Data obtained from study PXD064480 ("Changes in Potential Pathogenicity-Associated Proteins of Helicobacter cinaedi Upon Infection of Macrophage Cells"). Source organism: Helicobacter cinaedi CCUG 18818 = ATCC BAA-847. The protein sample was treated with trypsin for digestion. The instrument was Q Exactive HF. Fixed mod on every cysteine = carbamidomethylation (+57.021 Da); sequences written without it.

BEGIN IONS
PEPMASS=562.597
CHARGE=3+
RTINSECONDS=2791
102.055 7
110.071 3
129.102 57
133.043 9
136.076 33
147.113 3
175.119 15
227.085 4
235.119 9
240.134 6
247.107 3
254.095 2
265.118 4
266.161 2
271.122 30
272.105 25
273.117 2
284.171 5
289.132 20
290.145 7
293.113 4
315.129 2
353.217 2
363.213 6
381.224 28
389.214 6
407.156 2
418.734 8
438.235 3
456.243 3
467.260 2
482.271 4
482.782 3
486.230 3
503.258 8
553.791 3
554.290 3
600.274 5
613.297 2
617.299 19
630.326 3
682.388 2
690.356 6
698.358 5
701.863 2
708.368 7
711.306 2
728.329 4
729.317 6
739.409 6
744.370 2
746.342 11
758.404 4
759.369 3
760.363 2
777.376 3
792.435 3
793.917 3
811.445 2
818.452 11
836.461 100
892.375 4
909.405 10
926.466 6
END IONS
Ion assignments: y1 at 175.119 | y2 at 290.145 | y3 at 389.214 | y4 at 503.258 | y5 at 617.299 | y6 at 746.342 | y7 at 909.405 | b6 at 777.376 | y2-NH3 at 273.117 | y4-NH3 at 486.230 | y5-NH3 at 600.274 | y6-H2O at 728.329 | y6-NH3 at 729.317 | y7-NH3 at 892.375 | b2-H2O at 240.134 | b3-H2O at 353.217 | b4-H2O at 467.260 | b5-H2O at 630.326 | b6-H2O at 759.369 | a1 at 102.055 | internal NYE at 407.156 | immonium Y at 136.076
Leading candidate: EKINYEYENNVDR (almost certain, 99%)
PTMs: none | Elemental formula: C72H108N20O27 | Calculated mass: 1684.7693 Da | Intensity explained: 28% | Organism: Helicobacter cinaedi | Precursor neutral mass: 1684.769 Da